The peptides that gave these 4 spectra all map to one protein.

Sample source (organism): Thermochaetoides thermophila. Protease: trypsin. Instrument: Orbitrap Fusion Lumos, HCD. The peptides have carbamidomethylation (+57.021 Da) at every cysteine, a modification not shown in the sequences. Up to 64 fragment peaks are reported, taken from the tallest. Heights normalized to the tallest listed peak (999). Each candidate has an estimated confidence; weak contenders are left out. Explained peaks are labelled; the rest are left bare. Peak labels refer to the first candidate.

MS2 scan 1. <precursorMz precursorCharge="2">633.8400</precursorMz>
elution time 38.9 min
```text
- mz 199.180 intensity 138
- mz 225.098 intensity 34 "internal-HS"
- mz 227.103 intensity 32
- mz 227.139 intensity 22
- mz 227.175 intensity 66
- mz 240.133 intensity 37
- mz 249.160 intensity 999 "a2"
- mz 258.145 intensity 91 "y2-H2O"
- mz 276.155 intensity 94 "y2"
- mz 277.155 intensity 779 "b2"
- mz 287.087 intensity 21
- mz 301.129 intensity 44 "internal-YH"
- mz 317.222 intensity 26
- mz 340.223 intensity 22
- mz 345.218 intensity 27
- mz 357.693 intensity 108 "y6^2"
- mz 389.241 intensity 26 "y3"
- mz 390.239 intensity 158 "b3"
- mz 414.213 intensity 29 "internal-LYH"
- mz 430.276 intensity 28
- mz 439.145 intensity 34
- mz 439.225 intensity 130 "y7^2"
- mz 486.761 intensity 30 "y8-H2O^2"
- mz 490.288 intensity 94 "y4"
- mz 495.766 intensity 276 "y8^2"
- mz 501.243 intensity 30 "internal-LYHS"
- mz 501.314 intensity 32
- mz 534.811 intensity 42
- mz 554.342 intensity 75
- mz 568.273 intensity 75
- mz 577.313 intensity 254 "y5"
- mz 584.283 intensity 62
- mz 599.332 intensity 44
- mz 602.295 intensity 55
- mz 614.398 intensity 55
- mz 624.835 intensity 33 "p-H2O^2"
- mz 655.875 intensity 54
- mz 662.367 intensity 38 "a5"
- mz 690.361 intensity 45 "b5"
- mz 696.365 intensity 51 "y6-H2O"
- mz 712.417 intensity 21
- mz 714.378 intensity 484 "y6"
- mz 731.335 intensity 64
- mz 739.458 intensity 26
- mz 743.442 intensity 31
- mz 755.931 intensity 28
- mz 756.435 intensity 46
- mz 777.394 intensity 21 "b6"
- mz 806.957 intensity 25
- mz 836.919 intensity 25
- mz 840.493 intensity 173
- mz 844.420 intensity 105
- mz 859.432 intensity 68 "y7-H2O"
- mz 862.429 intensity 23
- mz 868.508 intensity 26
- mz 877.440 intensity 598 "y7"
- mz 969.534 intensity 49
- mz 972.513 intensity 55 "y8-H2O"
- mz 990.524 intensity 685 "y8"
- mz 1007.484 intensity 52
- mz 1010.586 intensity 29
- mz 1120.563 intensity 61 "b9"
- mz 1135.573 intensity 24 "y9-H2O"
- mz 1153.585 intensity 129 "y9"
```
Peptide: LYLYHSTLEK (confident, 99%)

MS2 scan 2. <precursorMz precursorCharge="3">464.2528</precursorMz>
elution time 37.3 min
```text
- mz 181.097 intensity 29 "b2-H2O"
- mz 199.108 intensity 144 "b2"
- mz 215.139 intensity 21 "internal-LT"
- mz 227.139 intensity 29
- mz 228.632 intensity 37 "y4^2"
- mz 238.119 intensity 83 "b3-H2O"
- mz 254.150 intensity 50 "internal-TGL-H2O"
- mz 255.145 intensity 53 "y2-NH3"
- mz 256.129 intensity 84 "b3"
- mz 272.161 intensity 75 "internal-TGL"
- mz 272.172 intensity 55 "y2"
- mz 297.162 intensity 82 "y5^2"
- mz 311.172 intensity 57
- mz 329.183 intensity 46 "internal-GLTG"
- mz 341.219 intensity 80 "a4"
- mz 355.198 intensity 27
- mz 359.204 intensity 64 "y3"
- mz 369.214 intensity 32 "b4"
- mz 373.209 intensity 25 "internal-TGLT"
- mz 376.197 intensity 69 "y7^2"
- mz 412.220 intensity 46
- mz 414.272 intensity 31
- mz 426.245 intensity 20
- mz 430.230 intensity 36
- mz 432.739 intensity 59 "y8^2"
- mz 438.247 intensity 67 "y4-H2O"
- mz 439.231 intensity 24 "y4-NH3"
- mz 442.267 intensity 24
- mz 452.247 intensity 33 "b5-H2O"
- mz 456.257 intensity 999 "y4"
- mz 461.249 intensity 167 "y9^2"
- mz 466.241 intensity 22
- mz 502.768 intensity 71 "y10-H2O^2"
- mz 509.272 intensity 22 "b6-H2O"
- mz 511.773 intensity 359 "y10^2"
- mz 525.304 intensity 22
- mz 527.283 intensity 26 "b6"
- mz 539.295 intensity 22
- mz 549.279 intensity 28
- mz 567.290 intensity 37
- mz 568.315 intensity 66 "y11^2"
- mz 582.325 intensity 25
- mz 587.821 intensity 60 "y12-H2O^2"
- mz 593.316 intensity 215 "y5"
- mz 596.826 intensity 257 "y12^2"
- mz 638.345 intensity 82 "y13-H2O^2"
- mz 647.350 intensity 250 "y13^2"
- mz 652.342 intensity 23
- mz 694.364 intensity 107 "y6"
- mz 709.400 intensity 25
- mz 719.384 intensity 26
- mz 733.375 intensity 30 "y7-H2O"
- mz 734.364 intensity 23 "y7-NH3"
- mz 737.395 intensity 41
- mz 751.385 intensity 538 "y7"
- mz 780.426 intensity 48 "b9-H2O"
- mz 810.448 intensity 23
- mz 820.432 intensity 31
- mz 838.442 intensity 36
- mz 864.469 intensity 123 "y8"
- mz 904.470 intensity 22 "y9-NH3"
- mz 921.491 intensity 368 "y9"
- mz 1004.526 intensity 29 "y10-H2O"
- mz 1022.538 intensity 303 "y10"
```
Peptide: PTGLTGLGTHPSPR (confident, 99%)

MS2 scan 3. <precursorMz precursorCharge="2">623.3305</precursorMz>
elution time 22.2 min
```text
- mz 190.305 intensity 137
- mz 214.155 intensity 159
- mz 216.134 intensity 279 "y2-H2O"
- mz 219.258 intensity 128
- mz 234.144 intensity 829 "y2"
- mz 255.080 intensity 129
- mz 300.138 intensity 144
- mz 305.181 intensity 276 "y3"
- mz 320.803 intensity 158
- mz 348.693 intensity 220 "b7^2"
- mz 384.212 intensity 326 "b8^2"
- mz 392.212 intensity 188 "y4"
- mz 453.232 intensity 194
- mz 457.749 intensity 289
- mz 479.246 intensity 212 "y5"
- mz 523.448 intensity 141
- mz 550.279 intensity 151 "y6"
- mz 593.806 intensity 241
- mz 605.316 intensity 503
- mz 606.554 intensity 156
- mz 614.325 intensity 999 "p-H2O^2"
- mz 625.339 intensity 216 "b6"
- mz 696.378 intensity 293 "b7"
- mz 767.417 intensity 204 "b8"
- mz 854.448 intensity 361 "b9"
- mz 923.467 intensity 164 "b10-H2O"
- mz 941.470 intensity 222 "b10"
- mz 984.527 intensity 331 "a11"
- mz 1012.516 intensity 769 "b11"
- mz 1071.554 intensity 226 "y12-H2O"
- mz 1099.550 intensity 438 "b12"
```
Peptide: RPATQAAASSASK (confident, 99%)

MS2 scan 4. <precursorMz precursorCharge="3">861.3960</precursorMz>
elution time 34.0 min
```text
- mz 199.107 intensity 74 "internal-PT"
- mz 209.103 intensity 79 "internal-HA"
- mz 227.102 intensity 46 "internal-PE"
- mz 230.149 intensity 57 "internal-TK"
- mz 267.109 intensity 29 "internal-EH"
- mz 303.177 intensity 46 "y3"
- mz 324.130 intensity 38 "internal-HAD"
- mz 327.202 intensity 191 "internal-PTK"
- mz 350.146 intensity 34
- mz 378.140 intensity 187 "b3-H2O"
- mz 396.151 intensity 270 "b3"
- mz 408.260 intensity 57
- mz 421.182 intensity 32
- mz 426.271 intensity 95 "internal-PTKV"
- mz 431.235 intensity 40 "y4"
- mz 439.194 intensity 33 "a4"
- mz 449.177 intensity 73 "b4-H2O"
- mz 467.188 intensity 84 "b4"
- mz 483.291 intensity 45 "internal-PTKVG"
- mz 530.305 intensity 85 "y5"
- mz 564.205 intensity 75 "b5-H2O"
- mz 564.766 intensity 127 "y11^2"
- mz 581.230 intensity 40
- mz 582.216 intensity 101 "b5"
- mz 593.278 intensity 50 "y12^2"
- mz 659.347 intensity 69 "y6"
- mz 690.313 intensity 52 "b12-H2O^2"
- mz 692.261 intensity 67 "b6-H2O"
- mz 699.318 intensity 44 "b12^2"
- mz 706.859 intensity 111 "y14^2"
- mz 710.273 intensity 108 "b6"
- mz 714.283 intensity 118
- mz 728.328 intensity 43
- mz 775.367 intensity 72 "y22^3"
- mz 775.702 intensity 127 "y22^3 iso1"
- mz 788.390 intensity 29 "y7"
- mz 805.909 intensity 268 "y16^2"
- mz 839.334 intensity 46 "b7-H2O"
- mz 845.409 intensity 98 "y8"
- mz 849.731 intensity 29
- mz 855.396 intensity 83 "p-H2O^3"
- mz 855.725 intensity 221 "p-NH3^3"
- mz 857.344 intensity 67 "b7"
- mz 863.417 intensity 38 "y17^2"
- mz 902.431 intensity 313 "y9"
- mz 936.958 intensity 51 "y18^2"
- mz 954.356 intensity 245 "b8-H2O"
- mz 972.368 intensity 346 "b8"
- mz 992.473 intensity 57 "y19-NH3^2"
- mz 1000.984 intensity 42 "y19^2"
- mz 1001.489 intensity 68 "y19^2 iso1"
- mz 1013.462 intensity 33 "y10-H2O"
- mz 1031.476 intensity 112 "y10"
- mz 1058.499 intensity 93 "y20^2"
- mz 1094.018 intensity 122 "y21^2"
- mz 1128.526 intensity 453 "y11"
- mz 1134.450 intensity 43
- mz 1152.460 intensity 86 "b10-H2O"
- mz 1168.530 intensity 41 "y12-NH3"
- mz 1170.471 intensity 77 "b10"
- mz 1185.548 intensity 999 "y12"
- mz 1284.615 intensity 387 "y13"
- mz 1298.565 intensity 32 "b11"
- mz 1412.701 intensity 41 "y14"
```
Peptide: EEHADQFDPTKVGPEGGEEVQGAR (confident, 99%)

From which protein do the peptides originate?
NADH-ubiquinone oxidoreductase-like protein (CTHT_0029890, G0S8H4, Chaetomium thermophilum).

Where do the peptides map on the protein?
RPATQAAASSASK (12-24), PTGLTGLGTHPSPR (33-46), LYLYHSTLEK (50-59), EEHADQFDPTKVGPEGGEEVQGAR (104-127).

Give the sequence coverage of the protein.
A total of 61 of 261 residues (23%).